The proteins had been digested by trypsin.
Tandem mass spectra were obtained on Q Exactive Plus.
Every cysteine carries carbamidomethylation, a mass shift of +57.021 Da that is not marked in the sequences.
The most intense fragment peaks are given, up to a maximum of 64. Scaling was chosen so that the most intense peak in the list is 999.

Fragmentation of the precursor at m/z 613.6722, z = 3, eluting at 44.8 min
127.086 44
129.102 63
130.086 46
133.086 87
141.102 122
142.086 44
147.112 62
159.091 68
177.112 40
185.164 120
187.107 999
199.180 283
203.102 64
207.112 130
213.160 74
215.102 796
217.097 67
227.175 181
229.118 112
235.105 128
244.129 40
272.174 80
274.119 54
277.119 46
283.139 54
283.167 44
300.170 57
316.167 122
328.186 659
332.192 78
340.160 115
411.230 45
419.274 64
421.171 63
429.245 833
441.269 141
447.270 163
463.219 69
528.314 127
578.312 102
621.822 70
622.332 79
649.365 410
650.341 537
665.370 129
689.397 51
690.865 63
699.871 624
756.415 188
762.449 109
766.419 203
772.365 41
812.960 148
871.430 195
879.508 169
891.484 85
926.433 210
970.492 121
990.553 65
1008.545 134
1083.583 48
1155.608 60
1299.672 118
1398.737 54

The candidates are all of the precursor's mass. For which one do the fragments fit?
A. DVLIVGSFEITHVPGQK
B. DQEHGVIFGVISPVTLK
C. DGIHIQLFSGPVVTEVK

A. Matched fragment ions of the b and y series: 20 for A, 2 for B and 1 for C.

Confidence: 99%
Ions assigned: 187.107 -> a2, 429.245 -> y4, 215.102 -> b2, 328.186 -> b3, 699.871 -> y13(2+), 650.341 -> y12(2+), 199.180 -> LI-28 internal, 766.419 -> y7, 756.415 -> y14(2+), 227.175 -> LI internal, 879.508 -> y8, 812.960 -> y15(2+), 441.269 -> b4, 1008.545 -> y9, 207.112 -> SF-28 internal, 665.370 -> y6, 235.105 -> SF internal, 528.314 -> y5, 185.164 -> VL-28 internal, 1299.672 -> y12, 578.312 -> y10(2+), 332.192 -> y3, 213.160 -> VL internal, 621.822 -> y11(2+), 217.097 -> SF-18 internal, 690.865 -> y13-18(2+), 421.171 -> GSFE internal, 129.102 -> y1-18, 147.112 -> y1, 1155.608 -> y10, 283.139 -> PGQ internal, 1398.737 -> y13, 277.119 -> FE internal, 130.086 -> y1-17, 244.129 -> VGS internal